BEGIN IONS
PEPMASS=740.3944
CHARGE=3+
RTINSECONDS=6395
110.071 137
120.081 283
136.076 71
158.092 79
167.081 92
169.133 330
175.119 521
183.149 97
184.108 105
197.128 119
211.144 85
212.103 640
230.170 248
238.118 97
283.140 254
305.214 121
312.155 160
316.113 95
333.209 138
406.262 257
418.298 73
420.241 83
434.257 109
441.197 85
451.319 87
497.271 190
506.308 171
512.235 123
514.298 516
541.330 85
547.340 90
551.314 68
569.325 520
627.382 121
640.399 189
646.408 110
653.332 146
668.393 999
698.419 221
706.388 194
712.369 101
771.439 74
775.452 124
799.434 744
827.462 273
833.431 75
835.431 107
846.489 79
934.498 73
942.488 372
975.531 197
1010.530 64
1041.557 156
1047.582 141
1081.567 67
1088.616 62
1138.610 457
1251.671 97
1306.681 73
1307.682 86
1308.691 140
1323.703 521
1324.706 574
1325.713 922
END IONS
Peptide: (+304.21)-TYVMPNAPVDEAIPLER
Conf.: 99%
Mods: a TMTpro tag on the N-terminus | Formula: C93[13C]7H160N22[15N]2O30S | Calculated mass: 2218.1628 Da | Intensity explained: 60% | Bonds covered: 13 of 16 | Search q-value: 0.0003 | Source protein: Endonuclease G, mitochondrial (ENDOG, Q14249) | Position in protein: 246-262 | Protein's organism: Homo sapiens | Precursor neutral mass: 2218.161 Da
Assignments:
| m/z | ion |
|---|---|
| 136.076 | imm Y |
| 158.092 | y1-17 |
| 169.133 | int(PV-28) |
| 175.119 | y1 |
| 183.149 | int(IP-28) |
| 184.108 | int(PN-28) |
| 197.128 | int(PV) |
| 211.144 | int(IP) |
| 212.103 | int(PN) |
| 283.140 | int(PNA) |
| 305.214 | cleaved tag |
| 312.155 | int(PVD) |
| 316.113 | int(DEA) |
| 406.262 | b1 |
| 441.197 | int(PVDE) |
| 497.271 | y4-17 |
| 512.235 | int(PVDEA) |
| 514.298 | y4 |
| 541.330 | a2 |
| 551.314 | b2-18 |
| 569.325 | b2 |
| 627.382 | y5 |
| 640.399 | a3 |
| 668.393 | b3 |
| 698.419 | y6 |
| 771.439 | a4 |
| 799.434 | b4 |
| 827.462 | y7 |
| 942.488 | y8 |
| 1010.530 | b6 |
| 1041.557 | y9 |
| 1081.567 | b7 |
| 1138.610 | y10 |
Apparently also in the isolation window: (+304.21)-ELVEAELFAR (2+, m/z 740.92): y4 506.308, b2 547.340, b3 646.408, y6 706.388, b4 775.452, y7 835.431, b5 846.489, y8 934.498, b6 975.531, y9 1047.582, b7 1088.616

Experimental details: The sample under study is from Homo sapiens. Peptides were produced with trypsin as the protease. Measured on Orbitrap Exploris 480 (HCD).